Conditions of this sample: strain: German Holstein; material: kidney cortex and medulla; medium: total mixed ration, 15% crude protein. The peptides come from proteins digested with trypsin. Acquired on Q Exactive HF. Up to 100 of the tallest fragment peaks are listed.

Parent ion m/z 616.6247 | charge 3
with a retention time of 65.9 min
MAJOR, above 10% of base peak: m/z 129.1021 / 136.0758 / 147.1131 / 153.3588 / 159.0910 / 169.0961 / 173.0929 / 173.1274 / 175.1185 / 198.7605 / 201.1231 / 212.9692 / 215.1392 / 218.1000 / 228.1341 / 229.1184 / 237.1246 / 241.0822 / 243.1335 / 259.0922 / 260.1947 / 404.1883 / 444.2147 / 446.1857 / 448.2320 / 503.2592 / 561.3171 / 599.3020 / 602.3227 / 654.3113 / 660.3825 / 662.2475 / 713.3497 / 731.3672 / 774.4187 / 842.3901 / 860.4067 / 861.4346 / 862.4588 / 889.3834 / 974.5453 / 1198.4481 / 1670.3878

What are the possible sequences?
WMQSELNVEEVVNDR
Conf.: 99%

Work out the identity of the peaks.
y1 175.12, y3 404.19, y4 503.26, y5 602.32, y6 731.37, y7 860.41, b3 446.19, b7 889.38, y6-H2O 713.35, y7-H2O 842.39, internal VE-CO 201.12, internal EL-CO 215.14, internal LN 228.13, internal VE 229.12, internal EL 243.13, imm. W 159.09
Probably mixed in: EELSNVLAAMR/2 at m/z 616.82, with b2 259.09, y4 448.23, y5 561.32, y6 660.38, y9 974.55